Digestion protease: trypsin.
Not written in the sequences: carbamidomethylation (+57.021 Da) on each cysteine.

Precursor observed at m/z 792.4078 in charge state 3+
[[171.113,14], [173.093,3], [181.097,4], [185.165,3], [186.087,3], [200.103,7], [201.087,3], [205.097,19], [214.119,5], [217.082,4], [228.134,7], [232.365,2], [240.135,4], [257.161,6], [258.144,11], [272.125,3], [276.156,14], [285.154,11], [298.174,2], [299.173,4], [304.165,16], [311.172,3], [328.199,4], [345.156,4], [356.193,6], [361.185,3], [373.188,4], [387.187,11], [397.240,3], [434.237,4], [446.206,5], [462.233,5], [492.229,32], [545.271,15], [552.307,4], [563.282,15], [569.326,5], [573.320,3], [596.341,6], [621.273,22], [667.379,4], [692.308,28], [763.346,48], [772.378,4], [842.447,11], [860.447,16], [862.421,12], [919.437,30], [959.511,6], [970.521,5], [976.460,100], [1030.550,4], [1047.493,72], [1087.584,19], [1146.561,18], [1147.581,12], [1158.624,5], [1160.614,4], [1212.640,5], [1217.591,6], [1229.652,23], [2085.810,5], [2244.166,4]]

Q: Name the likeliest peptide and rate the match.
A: FGVSATPTVVAGAAVAGGVAAESEEK, 0.98

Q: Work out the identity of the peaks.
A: VA internal (171.113) | AT internal (173.093) | AGG internal (186.087) | AGA internal (200.103) | AE internal (201.087) | b2 (205.097) | GGV internal (214.119) | ES internal (217.082) | VAG internal (228.134) | y2-H2O (258.144) | AAE internal (272.125) | y2 (276.156) | VAGG internal (285.154) | PTV internal (298.174) | VAGA internal (299.173) | b3 (304.165) | b4-H2O (373.188) | y3-H2O (387.187) | PTVV internal (397.240) | a5 (434.237) | b5 (462.233) | y4 (492.229) | b6-H2O (545.271) | b6 (563.282) | y5 (621.273) | y6 (692.308) | y7 (763.346) | b9-H2O (842.447) | b9 (860.447) | y8 (862.421) | y9 (919.437) | b10 (959.511) | y10 (976.460) | b11 (1030.550) | y11 (1047.493) | b12 (1087.584) | y12 (1146.561) | y12 isotope (1147.581) | b13 (1158.624) | y13 (1217.591) | b14 (1229.652)

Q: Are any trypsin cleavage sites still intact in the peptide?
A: Missed cleavages: none.